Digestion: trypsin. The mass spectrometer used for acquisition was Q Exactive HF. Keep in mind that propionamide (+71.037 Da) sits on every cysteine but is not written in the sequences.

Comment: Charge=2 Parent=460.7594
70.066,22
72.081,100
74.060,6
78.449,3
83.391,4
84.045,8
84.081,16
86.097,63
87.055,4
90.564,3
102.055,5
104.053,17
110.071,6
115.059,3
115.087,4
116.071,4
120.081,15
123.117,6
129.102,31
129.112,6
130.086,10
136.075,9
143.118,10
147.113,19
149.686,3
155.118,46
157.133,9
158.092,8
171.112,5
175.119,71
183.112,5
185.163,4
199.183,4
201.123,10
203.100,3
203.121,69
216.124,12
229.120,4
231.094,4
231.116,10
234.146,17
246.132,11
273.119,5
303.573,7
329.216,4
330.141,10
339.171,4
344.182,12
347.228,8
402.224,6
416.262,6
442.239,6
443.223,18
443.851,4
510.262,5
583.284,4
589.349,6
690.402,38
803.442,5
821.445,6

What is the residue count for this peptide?
A total of 8 residues.

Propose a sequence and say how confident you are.
VMTEILSK
Assignment confidence: 99%

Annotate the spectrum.
immonium V 72.081
immonium T 74.060
immonium E-H2O 84.045
immonium K-NH3 84.081
immonium L/I 86.097
immonium E 102.055
immonium M 104.053
y_1-H2O 129.102
y_1-NH3 130.086
y_1 147.113
int(LS-H2O) 183.112
int(LS) 201.123
a_2 203.121
b_2 231.116
y_2 234.146
y_3-H2O 329.216
int(TEI) 344.182
y_3 347.228
y_7-H2O++ 402.224
y_5 589.349
y_6 690.402
y_7 821.445

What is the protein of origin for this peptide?
Kynurenine/alpha-aminoadipate aminotransferase, mitochondrial (AADAT, Q5E9N4), residues 21 to 28.

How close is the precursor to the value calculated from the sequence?
Referenced to the computed m/z of 460.7597, the error is -0.7 ppm.

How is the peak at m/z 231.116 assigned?
m/z 231.116: b_2, the first 2 residues (VM), charge 1+.